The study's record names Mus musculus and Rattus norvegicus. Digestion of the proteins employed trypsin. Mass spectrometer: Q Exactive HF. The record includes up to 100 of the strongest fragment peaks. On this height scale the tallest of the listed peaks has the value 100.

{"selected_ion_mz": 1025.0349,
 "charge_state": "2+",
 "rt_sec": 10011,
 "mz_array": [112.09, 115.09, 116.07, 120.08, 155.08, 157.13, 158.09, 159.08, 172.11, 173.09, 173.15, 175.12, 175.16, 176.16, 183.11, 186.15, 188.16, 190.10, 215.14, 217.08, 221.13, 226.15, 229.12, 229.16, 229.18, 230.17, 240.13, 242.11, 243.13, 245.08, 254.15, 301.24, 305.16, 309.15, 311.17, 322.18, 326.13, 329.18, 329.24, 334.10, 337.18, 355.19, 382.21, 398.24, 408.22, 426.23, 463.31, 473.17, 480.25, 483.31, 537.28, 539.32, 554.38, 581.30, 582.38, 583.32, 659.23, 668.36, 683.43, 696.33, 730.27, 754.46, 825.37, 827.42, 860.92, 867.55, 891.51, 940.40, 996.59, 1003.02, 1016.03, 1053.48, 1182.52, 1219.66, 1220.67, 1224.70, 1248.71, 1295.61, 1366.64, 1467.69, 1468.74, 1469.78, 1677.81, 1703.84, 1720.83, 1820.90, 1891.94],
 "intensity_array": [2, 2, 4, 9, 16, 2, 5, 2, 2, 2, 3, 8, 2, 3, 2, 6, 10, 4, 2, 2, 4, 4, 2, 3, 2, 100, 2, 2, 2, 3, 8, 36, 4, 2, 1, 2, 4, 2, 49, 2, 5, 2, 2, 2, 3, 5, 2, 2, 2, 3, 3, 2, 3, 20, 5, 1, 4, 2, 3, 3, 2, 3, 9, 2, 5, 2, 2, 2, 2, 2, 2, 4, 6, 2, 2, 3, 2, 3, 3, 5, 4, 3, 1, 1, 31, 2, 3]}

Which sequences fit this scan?
(tmt)-VPGVTAIELDEDTGTFR 0.99

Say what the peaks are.
cleaved tag (230.17); b1 (329.24); a1 (301.24); y16 (1720.83); y5 (581.30); PG internal (155.08); imm F (120.08); y7 (825.37); PGV internal (254.15); y1 (175.12); y10 (1182.52); y16^2+ (860.92); y1-17 (158.09); b4 (582.38); y13 (1467.69); PGVTA internal (426.23); y2-17 (305.16); y9 (1053.48); y11 (1295.61); b10 (1224.70); DE internal (245.08); y6 (696.33); b3 (483.31); b6 (754.46); y12 (1366.64); b5 (683.43); a4 (554.38); TG internal (159.08); b8 (996.59); b7 (867.55); TA internal (173.09); y8 (940.40); IE-28 internal (215.14); IE internal (243.13); y4 (480.25); PGVT internal (355.19); LD internal (229.12); DT internal (217.08); prec-18^2+ (1016.03); PGVTAI internal (539.32); y2 (322.18); GVTA internal (329.18); imm R-17 (112.09)